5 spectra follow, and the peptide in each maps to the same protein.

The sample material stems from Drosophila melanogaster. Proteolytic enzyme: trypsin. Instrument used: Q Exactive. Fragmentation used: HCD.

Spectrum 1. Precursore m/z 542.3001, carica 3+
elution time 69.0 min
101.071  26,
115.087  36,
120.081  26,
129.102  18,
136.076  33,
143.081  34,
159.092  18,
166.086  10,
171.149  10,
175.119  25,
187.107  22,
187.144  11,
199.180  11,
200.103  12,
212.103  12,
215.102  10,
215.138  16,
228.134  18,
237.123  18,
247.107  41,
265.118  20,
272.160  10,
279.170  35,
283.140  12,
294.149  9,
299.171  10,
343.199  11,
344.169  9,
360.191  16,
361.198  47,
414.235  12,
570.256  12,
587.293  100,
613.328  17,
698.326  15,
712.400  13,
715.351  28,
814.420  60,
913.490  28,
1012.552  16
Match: AASALAQVVVQPEWR - high, 99%
Identified fragments: 175.12 -> y1 +R, 361.20 -> y2 +W, 587.29 -> y4 +PE, 294.15 -> y4(2+), 715.35 -> y5 +Q, 814.42 -> y6 +V, 913.49 -> y7 +V, 1012.55 -> y8 +V, 143.08 -> b2 +AA, 414.24 -> b5 +SAL, 613.33 -> b7 +AQ, 712.40 -> b8 +V, 344.17 -> y2-NH3, 698.33 -> y5-NH3, 212.10 -> b3-H2O, 283.14 -> b4-H2O, 115.09 -> a2, 200.10 -> int AQ, 228.13 -> int QV, 272.16 -> int SAL, 299.17 -> int AQV, 343.20 -> int ASAL, 101.07 -> Q immonium, 159.09 -> W immonium

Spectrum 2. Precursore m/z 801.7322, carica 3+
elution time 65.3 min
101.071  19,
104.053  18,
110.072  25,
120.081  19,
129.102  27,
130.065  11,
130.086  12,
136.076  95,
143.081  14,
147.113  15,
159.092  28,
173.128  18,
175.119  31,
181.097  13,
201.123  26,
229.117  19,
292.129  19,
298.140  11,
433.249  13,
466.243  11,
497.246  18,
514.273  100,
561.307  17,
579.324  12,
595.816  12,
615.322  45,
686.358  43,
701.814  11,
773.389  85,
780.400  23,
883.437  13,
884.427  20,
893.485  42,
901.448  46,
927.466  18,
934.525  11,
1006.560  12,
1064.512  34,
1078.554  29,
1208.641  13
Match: LAGHSIGSGLLDSMYQSATPNQR - high, 99%
Identified fragments: 175.12 -> y1 +R, 514.27 -> y4 +PNQ, 615.32 -> y5 +T, 686.36 -> y6 +A, 773.39 -> y7 +S, 901.45 -> y8 +Q, 1064.51 -> y9 +Y, 884.43 -> y16(2+), 466.24 -> b5, 579.32 -> b6 +I, 780.40 -> b9 +GSG, 893.49 -> b10 +L, 1006.56 -> b11 +L, 561.31 -> b12(2+) +D, 497.25 -> y4-NH3, 883.44 -> y8-H2O, 595.82 -> b13-H2O(2+), 173.13 -> int SI-CO, 201.12 -> int SI, 229.12 -> int LD, 292.13 -> int YQ, 101.07 -> Q immonium, 104.05 -> M immonium, 110.07 -> H immonium, 136.08 -> Y immonium

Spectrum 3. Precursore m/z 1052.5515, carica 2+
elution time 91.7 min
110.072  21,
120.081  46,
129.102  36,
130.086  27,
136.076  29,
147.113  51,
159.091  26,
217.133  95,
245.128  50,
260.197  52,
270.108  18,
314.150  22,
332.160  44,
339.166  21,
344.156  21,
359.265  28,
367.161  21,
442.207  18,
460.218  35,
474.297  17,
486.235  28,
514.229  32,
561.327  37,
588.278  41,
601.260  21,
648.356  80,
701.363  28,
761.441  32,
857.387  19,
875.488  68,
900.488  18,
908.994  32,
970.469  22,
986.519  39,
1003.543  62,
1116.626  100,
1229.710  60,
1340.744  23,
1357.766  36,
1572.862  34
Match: EGTPFSQQLLQNLSSDVLK - high, 99%
Identified fragments: 147.11 -> y1 +K, 260.20 -> y2 +L, 359.27 -> y3 +V, 474.30 -> y4 +D, 561.33 -> y5 +S, 648.36 -> y6 +S, 761.44 -> y7 +L, 875.49 -> y8 +N, 1003.54 -> y9 +Q, 1116.63 -> y10 +L, 1229.71 -> y11 +L, 1357.77 -> y12 +Q, 1572.86 -> y14 +SQ, 908.99 -> y16(2+) +PF, 129.10 -> y1-H2O, 130.09 -> y1-NH3, 986.52 -> y9-NH3, 1340.74 -> y12-NH3, 900.49 -> y16-NH3(2+), 270.11 -> b3-H2O, 367.16 -> b4-H2O, 514.23 -> b5-H2O, 601.26 -> b6-H2O, 857.39 -> b8-H2O, 970.47 -> b9-H2O, 217.13 -> int PF-CO, 245.13 -> int PF, 314.15 -> int PFS-H2O, 332.16 -> int PFS, 344.16 -> int SQQ, 460.22 -> int PFSQ, 588.28 -> int PFSQQ, 701.36 -> int PFSQQL, 120.08 -> F immonium

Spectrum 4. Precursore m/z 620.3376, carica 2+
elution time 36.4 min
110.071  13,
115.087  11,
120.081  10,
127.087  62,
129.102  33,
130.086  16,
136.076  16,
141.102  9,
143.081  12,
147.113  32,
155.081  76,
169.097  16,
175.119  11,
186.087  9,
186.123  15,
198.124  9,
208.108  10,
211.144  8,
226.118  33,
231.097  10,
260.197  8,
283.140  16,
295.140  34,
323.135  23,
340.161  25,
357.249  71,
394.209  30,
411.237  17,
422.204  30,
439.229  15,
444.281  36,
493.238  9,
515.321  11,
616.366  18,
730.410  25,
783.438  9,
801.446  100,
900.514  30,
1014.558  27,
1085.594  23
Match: GPANVANTASPLK - high, 99%
Identified fragments: 147.11 -> y1 +K, 260.20 -> y2 +L, 357.25 -> y3 +P, 444.28 -> y4 +S, 515.32 -> y5 +A, 616.37 -> y6 +T, 730.41 -> y7 +N, 801.45 -> y8 +A, 900.51 -> y9 +V, 1014.56 -> y10 +N, 1085.59 -> y11 +A, 155.08 -> b2 +GP, 226.12 -> b3 +A, 340.16 -> b4 +N, 439.23 -> b5 +V, 129.10 -> y1-H2O, 130.09 -> y1-NH3, 783.44 -> y8-H2O, 208.11 -> b3-H2O, 323.14 -> b4-NH3, 422.20 -> b5-NH3, 493.24 -> b6-NH3, 127.09 -> a2, 198.12 -> a3, 411.24 -> a5, 141.10 -> int PA-CO, 169.10 -> int PA, 186.09 -> int AN, 211.14 -> int PL, 283.14 -> int PAN

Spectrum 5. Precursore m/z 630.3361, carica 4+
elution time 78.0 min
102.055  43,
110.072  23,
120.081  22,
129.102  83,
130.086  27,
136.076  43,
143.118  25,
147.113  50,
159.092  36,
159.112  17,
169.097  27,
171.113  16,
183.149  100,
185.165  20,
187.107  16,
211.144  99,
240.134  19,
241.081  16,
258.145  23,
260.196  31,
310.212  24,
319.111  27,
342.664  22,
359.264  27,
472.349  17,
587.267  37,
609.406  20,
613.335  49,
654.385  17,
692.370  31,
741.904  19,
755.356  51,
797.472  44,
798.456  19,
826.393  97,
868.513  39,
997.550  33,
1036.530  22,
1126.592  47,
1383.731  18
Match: AKEEEPAAPLVSGIEEAGMHIVLK - high, 99%
Identified fragments: 147.11 -> y1 +K, 260.20 -> y2 +L, 359.26 -> y3 +V, 472.35 -> y4 +I, 609.41 -> y5 +H, 797.47 -> y7 +GM, 868.51 -> y8 +A, 997.55 -> y9 +E, 1126.59 -> y10 +E, 1383.73 -> y13 +SGI, 692.37 -> y13(2+), 741.90 -> y14(2+) +V, 587.27 -> b5, 342.66 -> b6(2+) +P, 755.36 -> b7 +A, 826.39 -> b8 +A, 1036.53 -> b10 +PL, 129.10 -> y1-H2O, 130.09 -> y1-NH3, 143.12 -> int GI-CO, 159.11 -> int VS-CO, 169.10 -> int PA, 171.11 -> int GI, 183.15 -> int PL-CO, 187.11 -> int VS, 211.14 -> int PL, 240.13 -> int PAA, 258.15 -> int KE, 310.21 -> int PLV, 102.06 -> E immonium, 110.07 -> H immonium

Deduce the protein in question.
Protein penguin (peng, O61345).

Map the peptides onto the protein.
GPANVANTASPLK (8-20), LAGHSIGSGLLDSMYQSATPNQR (247-269), AASALAQVVVQPEWR (526-540), AKEEEPAAPLVSGIEEAGMHIVLK (627-650), EGTPFSQQLLQNLSSDVLK (660-678).

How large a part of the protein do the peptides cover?
94 out of 737 residues (13%).